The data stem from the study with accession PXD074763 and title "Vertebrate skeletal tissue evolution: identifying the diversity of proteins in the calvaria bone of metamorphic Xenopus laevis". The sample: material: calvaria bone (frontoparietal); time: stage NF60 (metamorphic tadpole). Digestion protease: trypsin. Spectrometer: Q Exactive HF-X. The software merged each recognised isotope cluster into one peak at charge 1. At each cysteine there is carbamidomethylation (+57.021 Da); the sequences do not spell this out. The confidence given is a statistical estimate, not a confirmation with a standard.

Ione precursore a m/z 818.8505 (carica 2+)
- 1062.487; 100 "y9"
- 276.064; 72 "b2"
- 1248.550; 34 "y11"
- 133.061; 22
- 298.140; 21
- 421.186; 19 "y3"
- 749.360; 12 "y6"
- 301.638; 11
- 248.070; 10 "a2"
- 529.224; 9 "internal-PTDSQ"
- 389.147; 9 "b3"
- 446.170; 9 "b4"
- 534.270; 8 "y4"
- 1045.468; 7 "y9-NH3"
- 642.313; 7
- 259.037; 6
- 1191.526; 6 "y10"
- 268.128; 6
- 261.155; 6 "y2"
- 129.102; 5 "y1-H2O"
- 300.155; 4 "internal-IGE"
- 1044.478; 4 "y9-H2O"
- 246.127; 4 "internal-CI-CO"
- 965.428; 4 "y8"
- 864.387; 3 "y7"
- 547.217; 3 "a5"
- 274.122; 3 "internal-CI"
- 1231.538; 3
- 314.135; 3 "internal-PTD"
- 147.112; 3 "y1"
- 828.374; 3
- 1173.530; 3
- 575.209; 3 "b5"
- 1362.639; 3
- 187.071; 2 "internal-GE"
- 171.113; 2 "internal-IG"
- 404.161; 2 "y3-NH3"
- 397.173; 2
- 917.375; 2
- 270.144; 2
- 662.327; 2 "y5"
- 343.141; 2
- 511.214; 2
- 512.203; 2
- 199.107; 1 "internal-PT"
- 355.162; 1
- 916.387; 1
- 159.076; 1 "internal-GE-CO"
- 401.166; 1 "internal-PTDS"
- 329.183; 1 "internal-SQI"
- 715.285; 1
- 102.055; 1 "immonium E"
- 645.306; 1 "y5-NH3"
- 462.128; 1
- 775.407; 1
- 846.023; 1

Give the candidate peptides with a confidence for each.
DCIGEPTDSQICNK (0.99)

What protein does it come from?
Thrombospondin-1 (thbs1, P35448), residues 533 to 546 (shared; other genes: 3).

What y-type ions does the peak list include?
y1, y2, y3, y4, y5, y6, y7, y8, y9, y10 and y11.

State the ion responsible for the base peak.
m/z 1062.487: y9, the last 9 residues (PTDSQICNK), charge 1+.

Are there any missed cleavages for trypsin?
Zero.